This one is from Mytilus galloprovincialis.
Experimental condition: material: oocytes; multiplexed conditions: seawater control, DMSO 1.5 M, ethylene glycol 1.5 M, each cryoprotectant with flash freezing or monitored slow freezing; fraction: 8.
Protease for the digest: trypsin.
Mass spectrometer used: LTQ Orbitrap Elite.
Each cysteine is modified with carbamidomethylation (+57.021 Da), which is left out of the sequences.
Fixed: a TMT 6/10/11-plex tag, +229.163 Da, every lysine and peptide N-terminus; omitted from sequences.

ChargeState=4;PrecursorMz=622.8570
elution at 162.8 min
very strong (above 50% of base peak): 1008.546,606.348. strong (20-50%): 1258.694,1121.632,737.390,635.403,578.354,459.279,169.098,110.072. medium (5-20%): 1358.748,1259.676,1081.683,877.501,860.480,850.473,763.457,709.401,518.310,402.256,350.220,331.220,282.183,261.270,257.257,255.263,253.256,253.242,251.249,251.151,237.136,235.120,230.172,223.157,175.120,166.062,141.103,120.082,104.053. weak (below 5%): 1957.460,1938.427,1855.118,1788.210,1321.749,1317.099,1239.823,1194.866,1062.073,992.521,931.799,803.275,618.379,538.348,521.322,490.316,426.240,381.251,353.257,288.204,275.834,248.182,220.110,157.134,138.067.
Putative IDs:
  TAGFMLPAIVHIMNQPHLLR (very strong)
PTMs: only the fixed ones
Calculated monoisotopic mass: 2487.3810 Da
Share of listed intensity explained: 79%
Bonds covered: 15 of 19
Order not shown by the fragments: P7-V10, H17-L18
Assignments:
- 104.05: imm(M)
- 110.07: imm(H)
- 120.08: imm(F)
- 141.10: internal PA-CO
- 169.10: internal PA
- 175.12: y1
- 223.16: internal HI-CO
- 230.17: cleaved tag
- 235.12: internal PH
- 237.14: internal VH
- 251.15: internal HI
- 282.18: internal LPA
- 288.20: y2
- 331.22: b1
- 350.22: internal IVH
- 381.25: internal PAIV
- 402.26: b2
- 459.28: b3
- 518.31: internal PAIVH
- 521.32: y4-NH3
- 538.35: y4
- 578.35: a4
- 606.35: b4
- 618.38: y5-NH3
- 635.40: y5
- 737.39: b5
- 763.46: y6
- 850.47: b6
- 860.48: y7-NH3
- 877.50: y7
- 1008.55: y8
- 1121.63: y9
- 1258.69: y10